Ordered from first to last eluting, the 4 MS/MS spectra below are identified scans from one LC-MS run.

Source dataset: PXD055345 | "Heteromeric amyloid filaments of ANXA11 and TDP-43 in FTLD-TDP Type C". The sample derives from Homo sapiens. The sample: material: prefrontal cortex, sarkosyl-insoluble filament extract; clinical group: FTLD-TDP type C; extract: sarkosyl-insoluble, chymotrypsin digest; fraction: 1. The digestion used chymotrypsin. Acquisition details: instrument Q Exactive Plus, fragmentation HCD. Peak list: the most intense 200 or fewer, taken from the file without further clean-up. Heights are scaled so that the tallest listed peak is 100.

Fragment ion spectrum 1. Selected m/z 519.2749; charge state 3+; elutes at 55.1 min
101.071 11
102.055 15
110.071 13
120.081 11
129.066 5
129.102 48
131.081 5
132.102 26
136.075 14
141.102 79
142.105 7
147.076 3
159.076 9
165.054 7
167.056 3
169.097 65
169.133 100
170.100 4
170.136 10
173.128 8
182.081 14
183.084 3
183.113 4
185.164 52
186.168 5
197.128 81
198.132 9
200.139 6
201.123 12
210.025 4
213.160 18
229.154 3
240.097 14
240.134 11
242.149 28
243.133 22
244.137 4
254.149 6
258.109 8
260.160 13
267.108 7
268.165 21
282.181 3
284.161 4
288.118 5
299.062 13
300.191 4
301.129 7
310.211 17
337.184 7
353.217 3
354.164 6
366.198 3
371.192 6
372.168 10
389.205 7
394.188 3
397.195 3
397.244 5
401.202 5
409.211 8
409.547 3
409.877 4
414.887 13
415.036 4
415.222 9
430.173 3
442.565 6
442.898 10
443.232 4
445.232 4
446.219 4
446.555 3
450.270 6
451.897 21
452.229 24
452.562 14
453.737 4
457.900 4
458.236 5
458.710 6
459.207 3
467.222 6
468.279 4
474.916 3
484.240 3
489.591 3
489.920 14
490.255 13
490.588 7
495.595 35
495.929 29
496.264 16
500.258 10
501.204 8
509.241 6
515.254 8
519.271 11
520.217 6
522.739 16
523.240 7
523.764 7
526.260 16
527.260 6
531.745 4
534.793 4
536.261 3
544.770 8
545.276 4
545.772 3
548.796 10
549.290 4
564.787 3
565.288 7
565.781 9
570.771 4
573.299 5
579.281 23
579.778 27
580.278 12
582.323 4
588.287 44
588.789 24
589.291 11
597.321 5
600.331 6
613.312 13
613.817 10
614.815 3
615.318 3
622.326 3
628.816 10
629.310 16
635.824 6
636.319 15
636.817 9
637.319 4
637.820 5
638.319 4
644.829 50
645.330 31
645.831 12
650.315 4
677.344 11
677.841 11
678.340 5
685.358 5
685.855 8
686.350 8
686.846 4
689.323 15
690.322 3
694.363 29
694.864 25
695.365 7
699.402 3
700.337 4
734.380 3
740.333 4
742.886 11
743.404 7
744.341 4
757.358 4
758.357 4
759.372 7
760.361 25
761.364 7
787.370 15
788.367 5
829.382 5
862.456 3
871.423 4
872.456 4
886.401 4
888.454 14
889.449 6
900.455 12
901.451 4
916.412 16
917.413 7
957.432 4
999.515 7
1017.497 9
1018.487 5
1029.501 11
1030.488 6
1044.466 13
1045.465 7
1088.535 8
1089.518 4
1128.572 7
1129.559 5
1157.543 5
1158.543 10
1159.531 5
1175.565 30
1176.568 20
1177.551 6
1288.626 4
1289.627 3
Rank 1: APVISAEKAYHEQL, almost certain, 99%
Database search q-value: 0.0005
Neutral mass: 1554.803 Da
Peak assignments:
- Q immonium, 101.071
- E immonium, 102.055
- H immonium, 110.071
- int. SA-CO, 131.081
- y1+, 132.102
- Y immonium, 136.075
- a2+, 141.102
- a2+ isotope, 142.105
- int. SA, 159.076
- b2+, 169.097
- int. PV-CO, 169.133
- b2+ isotope, 170.100
- int. PV-CO isotope, 170.136
- int. IS-CO, 173.128
- int. IS-H2O, 183.113
- int. VI-CO, 185.164
- int. VI-CO isotope, 186.168
- int. PV, 197.128
- int. PV isotope, 198.132
- int. KA, 200.139
- int. IS, 201.123
- int. VI, 213.160
- int. EQ-H2O, 240.097
- y2-H2O+, 242.149
- y2-NH3+, 243.133
- y2-NH3+ isotope, 244.137
- int. EQ, 258.109
- y2+, 260.160
- int. HE, 267.108
- b3+, 268.165
- int. VIS-H2O, 282.181
- int. SAE, 288.118
- int. VIS, 300.191
- int. YH, 301.129
- int. PVI, 310.211
- y3-H2O+, 371.192
- y6-NH3++, 372.168
- y3+, 389.205
- int. PVIS, 397.244
- int. ISAE, 401.202
- int. YHE, 430.173
- b5-H2O+, 450.270
- b5+, 468.279
- y13+++, 495.595
- y13+++ isotope, 495.929
- y13+++ 2nd isotope, 496.264
- int. KAYH, 500.258
- precursor+++, 519.271
- y4+, 526.260
- y4+ isotope, 527.260
- y9-NH3++, 536.261
- y9++, 544.770
- y9++ isotope, 545.276
- y9++ 2nd isotope, 545.772
- y10-H2O++, 579.281
- y10-NH3++, 579.778
- y10-NH3++ isotope, 580.278
- y10++, 588.287
- y10++ isotope, 588.789
- y10++ 2nd isotope, 589.291
- int. PVISAE, 597.321
- y11-H2O++, 635.824
- y11-NH3++, 636.319
- y11-NH3++ isotope, 636.817
- y11-NH3++ 2nd isotope, 637.319
- y11-NH3++ 3rd isotope, 637.820
- y11++, 644.829
- y11++ isotope, 645.330
- y11++ 2nd isotope, 645.831
- y12-H2O++, 685.358
- y12-NH3++, 685.855
- y5+, 689.323
- y5+ isotope, 690.322
- y12++, 694.363
- y12++ isotope, 694.864
- y12++ 2nd isotope, 695.365
- y13-NH3++, 734.380
- y13++, 742.886
- y6+, 760.361
- y6+ isotope, 761.364
- y7-NH3+, 871.423
- y7+, 888.454
- y8+, 1017.497
- y9+, 1088.535
- y10-NH3+, 1158.543
- y10+, 1175.565
- y10+ isotope, 1176.568

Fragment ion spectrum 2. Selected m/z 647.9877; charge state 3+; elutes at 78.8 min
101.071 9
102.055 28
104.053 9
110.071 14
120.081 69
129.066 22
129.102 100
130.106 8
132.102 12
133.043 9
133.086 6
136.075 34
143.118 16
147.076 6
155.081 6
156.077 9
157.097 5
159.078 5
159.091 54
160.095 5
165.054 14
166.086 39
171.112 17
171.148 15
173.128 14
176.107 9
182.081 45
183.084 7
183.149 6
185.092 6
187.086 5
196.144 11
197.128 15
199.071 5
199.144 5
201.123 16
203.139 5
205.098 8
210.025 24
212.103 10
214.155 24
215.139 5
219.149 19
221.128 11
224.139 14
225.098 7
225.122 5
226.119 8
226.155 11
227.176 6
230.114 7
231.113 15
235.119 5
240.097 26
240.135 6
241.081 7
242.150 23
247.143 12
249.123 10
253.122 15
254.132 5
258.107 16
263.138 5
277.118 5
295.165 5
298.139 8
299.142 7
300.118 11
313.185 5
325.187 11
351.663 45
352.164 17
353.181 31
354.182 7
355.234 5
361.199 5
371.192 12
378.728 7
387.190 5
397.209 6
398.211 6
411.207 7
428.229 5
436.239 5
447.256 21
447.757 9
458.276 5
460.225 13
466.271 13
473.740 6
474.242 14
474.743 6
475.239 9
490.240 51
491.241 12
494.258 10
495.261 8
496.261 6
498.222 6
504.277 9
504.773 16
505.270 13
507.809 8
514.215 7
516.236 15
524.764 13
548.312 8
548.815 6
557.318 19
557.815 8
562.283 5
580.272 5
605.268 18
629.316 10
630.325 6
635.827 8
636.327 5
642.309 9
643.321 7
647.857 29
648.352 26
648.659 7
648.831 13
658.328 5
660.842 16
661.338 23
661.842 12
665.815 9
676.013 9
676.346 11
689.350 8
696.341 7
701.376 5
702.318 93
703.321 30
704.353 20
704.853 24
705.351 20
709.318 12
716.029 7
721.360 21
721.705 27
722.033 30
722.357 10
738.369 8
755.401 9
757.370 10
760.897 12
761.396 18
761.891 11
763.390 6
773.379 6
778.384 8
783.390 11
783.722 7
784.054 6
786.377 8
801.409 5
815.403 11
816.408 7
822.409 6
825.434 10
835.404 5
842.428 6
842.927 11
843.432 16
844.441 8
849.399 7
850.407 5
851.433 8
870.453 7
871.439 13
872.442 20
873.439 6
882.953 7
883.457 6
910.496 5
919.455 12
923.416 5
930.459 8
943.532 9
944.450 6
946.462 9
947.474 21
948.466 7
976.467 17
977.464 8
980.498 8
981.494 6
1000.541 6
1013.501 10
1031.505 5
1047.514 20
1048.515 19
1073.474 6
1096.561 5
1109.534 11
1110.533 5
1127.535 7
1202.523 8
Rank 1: EQLLQKEEELPDERW, almost certain, 99%
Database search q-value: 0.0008
Taxon: Homo sapiens
Neutral mass: 1940.941 Da
Peak assignments:
- Q immonium, 101.071
- a1+, 102.055
- W immonium, 159.091
- W immonium isotope, 160.095
- y1-H2O+, 187.086
- y1+, 205.098
- a2+, 230.114
- b2-H2O+, 240.097
- b2-NH3+, 241.081
- b2+, 258.107
- y5++, 351.663
- y5++ isotope, 352.164
- b3-H2O+, 353.181
- b3-H2O+ isotope, 354.182
- int. QLL, 355.234
- y2+, 361.199
- b3+, 371.192
- y3+, 490.240
- y3+ isotope, 491.241
- y4+, 605.268
- precursor-NH3+++, 642.309
- b11-NH3++, 660.842
- b11-NH3++ isotope, 661.338
- b11-NH3++ 2nd isotope, 661.842
- y10++, 665.815
- y5+, 702.318
- y5+ isotope, 703.321
- y6+, 815.403
- y6+ isotope, 816.408
- y13++, 842.927
- y13++ isotope, 843.432
- y7+, 944.450
- b8-H2O+, 980.498
- b8-H2O+ isotope, 981.494
- y9+, 1202.523

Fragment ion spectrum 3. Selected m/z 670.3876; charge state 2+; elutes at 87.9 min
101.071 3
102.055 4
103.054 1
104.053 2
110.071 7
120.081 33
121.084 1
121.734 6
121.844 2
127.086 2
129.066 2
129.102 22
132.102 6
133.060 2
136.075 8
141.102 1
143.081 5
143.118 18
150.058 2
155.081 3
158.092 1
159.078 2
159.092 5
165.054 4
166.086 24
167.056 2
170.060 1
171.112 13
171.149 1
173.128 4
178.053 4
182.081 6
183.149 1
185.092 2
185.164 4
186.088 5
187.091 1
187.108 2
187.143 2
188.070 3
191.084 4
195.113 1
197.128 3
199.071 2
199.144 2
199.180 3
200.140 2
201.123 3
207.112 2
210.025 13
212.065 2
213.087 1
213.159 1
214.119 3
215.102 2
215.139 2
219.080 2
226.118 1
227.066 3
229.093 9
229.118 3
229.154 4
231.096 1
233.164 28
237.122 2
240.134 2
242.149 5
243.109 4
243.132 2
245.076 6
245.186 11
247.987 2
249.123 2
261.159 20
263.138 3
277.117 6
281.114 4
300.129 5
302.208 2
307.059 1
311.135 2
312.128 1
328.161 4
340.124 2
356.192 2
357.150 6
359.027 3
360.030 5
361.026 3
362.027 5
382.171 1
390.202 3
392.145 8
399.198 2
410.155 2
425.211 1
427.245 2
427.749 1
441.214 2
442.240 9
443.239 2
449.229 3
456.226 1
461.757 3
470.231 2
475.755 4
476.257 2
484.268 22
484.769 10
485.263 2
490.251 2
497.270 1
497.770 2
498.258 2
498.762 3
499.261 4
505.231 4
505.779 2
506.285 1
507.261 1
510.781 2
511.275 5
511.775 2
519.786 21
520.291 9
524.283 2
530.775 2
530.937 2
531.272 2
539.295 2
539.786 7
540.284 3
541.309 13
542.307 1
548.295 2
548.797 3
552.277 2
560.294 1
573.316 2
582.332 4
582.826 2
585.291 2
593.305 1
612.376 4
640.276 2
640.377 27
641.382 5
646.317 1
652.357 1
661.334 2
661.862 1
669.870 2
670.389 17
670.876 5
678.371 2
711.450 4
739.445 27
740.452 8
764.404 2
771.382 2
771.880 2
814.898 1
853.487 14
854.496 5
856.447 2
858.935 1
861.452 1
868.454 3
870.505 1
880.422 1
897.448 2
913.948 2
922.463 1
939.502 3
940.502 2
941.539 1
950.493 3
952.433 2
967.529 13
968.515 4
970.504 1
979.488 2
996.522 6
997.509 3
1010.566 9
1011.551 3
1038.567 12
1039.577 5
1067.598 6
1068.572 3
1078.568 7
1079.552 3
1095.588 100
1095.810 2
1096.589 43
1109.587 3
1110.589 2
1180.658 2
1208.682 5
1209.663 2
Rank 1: GRIDVVVNNAGIL, almost certain, 99%
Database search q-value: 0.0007
Taxon: Homo sapiens
Neutral mass: 1338.761 Da
Peak assignments:
- int. AG-CO, 101.071
- int. AG, 129.066
- y1+, 132.102
- int. GI-CO, 143.118
- int. NA-CO, 158.092
- int. GI, 171.112
- int. VV-CO, 171.149
- int. NA, 186.088
- int. NA isotope, 187.091
- int. DV-CO, 187.108
- int. VV, 199.144
- int. ID-CO, 201.123
- int. VN, 214.119
- int. DV, 215.102
- int. NN, 229.093
- int. ID, 229.118
- int. AGI, 242.149
- int. NAG, 243.109
- y2+, 245.186
- int. NNA, 300.129
- y3+, 302.208
- int. VNN, 328.161
- int. NAGI, 356.192
- int. NNAG, 357.150
- int. VNNA, 399.198
- b4-NH3+, 425.211
- b8++, 427.245
- b8++ isotope, 427.749
- b4+, 442.240
- b9-NH3++, 475.755
- b9-NH3++ isotope, 476.257
- b9++, 484.268
- b9++ isotope, 484.769
- b10-H2O++, 510.781
- b10-NH3++, 511.275
- b10-NH3++ isotope, 511.775
- b10++, 519.786
- b10++ isotope, 520.291
- b5-NH3+, 524.283
- b11-H2O++, 539.295
- b11-NH3++, 539.786
- b11-NH3++ isotope, 540.284
- b5+, 541.309
- b5+ isotope, 542.307
- b11++, 548.295
- b11++ isotope, 548.797
- b6+, 640.377
- b6+ isotope, 641.382
- precursor++, 670.389
- a7+, 711.450
- b7+, 739.445
- b7+ isotope, 740.452
- b8+, 853.487
- b8+ isotope, 854.496
- b9+, 967.529
- a10+, 1010.566
- b10+, 1038.567
- b10+ isotope, 1039.577
- a11+, 1067.598
- b11-NH3+, 1078.568
- b11+, 1095.588
- b11+ isotope, 1096.589
- b12+, 1208.682

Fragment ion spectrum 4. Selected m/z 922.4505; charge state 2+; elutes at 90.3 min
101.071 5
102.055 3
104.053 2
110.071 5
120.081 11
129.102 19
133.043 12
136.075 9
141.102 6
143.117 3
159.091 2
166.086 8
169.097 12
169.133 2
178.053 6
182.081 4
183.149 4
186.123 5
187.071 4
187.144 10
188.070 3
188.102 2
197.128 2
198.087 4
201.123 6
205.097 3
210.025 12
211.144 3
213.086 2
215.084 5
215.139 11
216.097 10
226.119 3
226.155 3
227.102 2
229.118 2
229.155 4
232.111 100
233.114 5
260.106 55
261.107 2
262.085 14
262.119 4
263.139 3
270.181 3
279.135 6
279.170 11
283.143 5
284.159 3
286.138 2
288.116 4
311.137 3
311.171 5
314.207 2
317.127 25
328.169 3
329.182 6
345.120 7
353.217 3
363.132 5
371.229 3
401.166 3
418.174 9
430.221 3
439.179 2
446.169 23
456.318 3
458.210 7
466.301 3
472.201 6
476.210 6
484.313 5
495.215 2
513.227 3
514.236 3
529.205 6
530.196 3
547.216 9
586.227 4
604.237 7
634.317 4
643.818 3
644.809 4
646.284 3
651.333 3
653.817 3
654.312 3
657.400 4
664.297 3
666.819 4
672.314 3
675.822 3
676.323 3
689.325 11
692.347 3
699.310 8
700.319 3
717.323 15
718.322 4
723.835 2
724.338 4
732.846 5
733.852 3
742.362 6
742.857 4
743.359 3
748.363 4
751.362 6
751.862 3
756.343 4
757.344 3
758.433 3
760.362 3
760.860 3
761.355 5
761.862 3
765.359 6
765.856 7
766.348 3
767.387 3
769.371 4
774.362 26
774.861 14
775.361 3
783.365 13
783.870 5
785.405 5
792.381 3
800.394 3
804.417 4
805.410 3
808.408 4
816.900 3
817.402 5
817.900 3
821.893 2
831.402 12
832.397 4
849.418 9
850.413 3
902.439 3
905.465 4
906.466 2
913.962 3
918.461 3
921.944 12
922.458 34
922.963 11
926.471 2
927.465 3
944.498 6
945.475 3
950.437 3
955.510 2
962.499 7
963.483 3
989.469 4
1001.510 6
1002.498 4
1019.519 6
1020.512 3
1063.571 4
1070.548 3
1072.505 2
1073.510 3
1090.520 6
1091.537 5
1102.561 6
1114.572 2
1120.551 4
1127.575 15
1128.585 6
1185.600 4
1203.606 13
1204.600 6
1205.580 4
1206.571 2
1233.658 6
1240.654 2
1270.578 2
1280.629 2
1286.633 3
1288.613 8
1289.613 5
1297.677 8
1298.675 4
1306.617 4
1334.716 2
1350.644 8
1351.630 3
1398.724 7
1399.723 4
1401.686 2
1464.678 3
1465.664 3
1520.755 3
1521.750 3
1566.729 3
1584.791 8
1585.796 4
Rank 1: C(+57.02)VGETGIGKSTLM(+15.99)NTLF, almost certain, 99%
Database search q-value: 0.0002
Taxon: Homo sapiens
Neutral mass: 1842.886 Da
Peak assignments:
- E immonium, 102.055
- M immonium, 104.053
- F immonium, 120.081
- a1+, 133.043
- y1+, 166.086
- int. GK, 186.123
- int. GE, 187.071
- int. TL-CO, 187.144
- int. NT-CO, 188.102
- int. TL-H2O, 197.128
- int. NT-H2O, 198.087
- int. TL, 215.139
- int. NT, 216.097
- a2+, 232.111
- a2+ isotope, 233.114
- b2+, 260.106
- b2+ isotope, 261.107
- int. M(+15.99)N, 262.085
- y2+, 279.170
- int. VGE, 286.138
- int. GET, 288.116
- int. NTL-H2O, 311.171
- b3+, 317.127
- int. NTL, 329.182
- int. M(+15.99)NT-H2O, 345.120
- int. M(+15.99)NT, 363.132
- a4+, 418.174
- b4+, 446.169
- b5-H2O+, 529.205
- b5+, 547.216
- b6-H2O+, 586.227
- b6+, 604.237
- b13-H2O++, 666.819
- b13++, 675.822
- b13++ isotope, 676.323
- a7+, 689.325
- b7-H2O+, 699.310
- b7-H2O+ isotope, 700.319
- b7+, 717.323
- b7+ isotope, 718.322
- b14-H2O++, 723.835
- b14-NH3++, 724.338
- b14++, 732.846
- b15-H2O++, 774.362
- b15-H2O++ isotope, 774.861
- b15-H2O++ 2nd isotope, 775.361
- b15++, 783.365
- b15++ isotope, 783.870
- b16-NH3++, 831.402
- b9+, 902.439
- b10+, 989.469
- y10-CH4SO+, 1063.571
- y9+, 1070.548
- b11-H2O+, 1072.505
- b11-H2O+ isotope, 1073.510
- b11+, 1090.520
- y10+, 1127.575
- y10+ isotope, 1128.585
- b12-H2O+, 1185.600
- b12+, 1203.606
- b12+ isotope, 1204.600
- y11+, 1240.654
- b13-CH4SO+, 1286.633
- y12+, 1297.677
- y12+ isotope, 1298.675
- b13+, 1350.644
- y13+, 1398.724
- y13+ isotope, 1399.723
- b14+, 1464.678
- y15+, 1584.791
- y15+ isotope, 1585.796